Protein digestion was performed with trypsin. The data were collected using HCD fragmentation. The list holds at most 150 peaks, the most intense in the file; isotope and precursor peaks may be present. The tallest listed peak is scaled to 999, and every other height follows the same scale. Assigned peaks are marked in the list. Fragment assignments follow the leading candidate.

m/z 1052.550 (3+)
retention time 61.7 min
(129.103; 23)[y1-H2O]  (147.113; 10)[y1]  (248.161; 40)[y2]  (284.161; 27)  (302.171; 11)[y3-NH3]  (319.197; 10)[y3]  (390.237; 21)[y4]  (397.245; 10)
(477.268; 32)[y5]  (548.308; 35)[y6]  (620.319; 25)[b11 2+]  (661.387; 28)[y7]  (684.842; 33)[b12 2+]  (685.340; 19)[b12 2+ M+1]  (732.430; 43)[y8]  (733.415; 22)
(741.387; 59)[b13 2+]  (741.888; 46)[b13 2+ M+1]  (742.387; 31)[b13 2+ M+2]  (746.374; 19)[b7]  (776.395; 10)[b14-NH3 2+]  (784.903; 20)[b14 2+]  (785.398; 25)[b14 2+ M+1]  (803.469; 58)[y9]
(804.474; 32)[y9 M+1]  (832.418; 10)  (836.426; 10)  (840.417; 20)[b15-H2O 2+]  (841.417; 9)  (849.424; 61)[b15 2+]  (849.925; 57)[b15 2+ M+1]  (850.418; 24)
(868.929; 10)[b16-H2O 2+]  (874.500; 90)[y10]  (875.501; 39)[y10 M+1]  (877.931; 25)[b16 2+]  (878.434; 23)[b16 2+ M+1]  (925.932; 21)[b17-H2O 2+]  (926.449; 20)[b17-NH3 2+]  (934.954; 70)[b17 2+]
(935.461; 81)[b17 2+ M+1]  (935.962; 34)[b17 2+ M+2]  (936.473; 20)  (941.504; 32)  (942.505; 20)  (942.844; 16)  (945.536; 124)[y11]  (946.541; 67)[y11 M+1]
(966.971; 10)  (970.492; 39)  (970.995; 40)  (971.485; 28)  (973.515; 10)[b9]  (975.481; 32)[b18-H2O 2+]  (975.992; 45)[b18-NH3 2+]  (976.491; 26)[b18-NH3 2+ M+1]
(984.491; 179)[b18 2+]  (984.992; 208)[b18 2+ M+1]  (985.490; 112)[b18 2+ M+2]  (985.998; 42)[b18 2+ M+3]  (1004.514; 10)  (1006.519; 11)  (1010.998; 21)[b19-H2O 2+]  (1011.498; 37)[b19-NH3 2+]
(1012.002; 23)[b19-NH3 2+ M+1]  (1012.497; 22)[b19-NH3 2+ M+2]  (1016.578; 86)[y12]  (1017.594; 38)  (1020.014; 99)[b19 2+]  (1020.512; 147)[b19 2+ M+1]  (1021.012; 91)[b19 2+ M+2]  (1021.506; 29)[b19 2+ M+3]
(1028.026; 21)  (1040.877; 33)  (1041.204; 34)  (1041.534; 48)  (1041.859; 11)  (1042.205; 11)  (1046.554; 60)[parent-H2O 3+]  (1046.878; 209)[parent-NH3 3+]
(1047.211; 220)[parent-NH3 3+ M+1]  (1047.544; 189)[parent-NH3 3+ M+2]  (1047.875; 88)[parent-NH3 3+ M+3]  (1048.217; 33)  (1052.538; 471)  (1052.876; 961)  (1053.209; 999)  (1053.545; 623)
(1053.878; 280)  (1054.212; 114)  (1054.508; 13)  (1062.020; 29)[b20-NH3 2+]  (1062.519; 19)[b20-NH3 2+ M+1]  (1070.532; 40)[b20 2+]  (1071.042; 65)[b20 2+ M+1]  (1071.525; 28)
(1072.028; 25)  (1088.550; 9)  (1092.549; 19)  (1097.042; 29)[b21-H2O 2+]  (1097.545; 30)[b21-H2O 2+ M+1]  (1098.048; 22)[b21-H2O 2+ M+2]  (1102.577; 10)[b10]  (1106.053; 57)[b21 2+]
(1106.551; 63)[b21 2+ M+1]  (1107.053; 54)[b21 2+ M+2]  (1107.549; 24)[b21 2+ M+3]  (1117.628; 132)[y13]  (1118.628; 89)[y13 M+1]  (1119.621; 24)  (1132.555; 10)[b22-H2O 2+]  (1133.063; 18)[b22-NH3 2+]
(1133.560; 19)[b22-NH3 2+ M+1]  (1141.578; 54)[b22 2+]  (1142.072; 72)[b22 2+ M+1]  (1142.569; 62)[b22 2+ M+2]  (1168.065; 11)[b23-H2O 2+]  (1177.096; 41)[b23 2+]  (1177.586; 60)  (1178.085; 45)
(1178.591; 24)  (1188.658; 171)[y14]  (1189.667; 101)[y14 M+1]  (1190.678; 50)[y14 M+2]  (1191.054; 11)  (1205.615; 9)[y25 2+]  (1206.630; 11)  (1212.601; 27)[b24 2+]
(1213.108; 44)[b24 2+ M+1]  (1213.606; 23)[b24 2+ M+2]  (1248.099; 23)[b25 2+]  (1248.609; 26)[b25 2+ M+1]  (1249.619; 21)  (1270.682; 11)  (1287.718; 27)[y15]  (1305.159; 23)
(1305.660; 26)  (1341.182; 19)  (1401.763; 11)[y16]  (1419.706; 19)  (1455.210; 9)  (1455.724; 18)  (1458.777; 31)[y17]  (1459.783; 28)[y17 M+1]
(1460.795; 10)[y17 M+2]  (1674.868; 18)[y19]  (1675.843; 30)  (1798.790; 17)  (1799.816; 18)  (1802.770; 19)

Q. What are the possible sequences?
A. ESDTGKKKVEHEISEGNVATAAAAALASAATK [99%]

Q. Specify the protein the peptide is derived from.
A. SWI/SNF complex subunit SMARCC1 (SMARCC1, Q92922), residues 849 to 880.

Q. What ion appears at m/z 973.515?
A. m/z 973.515 is b9: the first 9 residues (ESDTGKKKV), charge 1+.

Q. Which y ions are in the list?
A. y1, y2, y3, y4, y5, y6, y7, y8, y9, y10, y11, y12, y13, y14, y15, y16, y17, y19 and y25.